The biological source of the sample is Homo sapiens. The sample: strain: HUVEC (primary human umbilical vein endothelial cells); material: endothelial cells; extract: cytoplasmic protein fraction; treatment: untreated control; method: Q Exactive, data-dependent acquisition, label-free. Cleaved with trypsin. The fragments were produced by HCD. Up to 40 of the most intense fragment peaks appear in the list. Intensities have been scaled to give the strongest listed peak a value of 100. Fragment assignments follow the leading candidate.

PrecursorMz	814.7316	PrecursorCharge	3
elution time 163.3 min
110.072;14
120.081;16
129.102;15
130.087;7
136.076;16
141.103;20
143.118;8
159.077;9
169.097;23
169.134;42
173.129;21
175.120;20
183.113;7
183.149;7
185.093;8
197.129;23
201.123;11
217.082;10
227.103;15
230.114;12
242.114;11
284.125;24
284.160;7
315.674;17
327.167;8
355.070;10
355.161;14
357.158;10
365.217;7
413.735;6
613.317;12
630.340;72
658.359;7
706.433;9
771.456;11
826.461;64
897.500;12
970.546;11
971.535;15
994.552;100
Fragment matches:
mz,ion
175.120,y(1)
630.340,y(5)
315.674,y(5) 2+
826.461,y(7)
413.735,y(7) 2+
897.500,y(8)
994.552,y(9)
217.082,b(2)
613.317,y(5)-NH3
141.103,internal PA-CO
169.097,internal PA
169.134,internal PV-CO
173.129,internal SI-CO
183.113,internal SI-H2O
197.129,internal PV
201.123,internal SI
227.103,internal PE
284.125,internal PEG
355.161,internal PEGA
357.158,internal PVC(cam)
365.217,internal PAPV
Peptide matches:
#1 TDTSIAC(cam)TMPEGALPAPVPVC(cam)VR, probable, 90%
Molecular formula: C103H172N28O34S3; Intensity explained: 73%; Protein match: Plexin-D1 (PLXND1, Q9Y4D7); Protein positions: 1028-1050; Residues the ladder does not order: T1-D2, T3-L14, P17-V18, P19-V22